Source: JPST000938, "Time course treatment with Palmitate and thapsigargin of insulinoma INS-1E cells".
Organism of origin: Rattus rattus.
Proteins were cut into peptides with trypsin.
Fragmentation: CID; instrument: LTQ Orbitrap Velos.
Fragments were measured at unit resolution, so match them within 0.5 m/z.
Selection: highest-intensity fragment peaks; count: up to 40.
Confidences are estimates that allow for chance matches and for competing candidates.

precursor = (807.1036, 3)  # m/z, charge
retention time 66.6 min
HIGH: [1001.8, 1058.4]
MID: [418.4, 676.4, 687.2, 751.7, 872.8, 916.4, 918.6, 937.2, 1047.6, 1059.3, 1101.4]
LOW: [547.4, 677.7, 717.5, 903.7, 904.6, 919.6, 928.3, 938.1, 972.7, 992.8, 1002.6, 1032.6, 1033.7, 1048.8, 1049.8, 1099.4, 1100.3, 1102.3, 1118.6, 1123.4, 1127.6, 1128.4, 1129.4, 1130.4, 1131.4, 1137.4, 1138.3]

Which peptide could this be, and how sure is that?
[iTRAQ8plex]-IEELEEALRESVQITAER - firm, 99%

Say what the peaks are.
- 1058.4: b16 2+
- 1001.8: y17 2+
- 687.2: y12 2+
- 751.7: y13 2+
- 937.2: y16 2+
- 872.8: y15 2+
- 418.4: b1
- 676.4: b3
- 916.4: b13 2+
- 1047.6: b6
- 918.6: b5
- 992.8: y17-H2O 2+
- 903.7: y8
- 1032.6: y9
- 547.4: b2
- 1118.6: b7
- 717.5: y6
- 972.7: b14 2+
- 1033.7: y9 isotope
- 904.6: y8 isotope
- 919.6: b5 isotope
- 1123.4: b17 2+
- 1049.8: b16-H2O 2+
- 1048.8: b6 isotope

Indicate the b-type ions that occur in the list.
b1, b2, b3, b5, b6, b7, b13, b14, b16 and b17.

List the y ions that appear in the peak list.
y6, y8, y9, y12, y13, y15, y16 and y17.

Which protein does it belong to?
ELKS/RAB6-interacting/CAST family member 1 (Erc1, A0A8I6GKZ4, Rattus norvegicus), residues 843 to 860.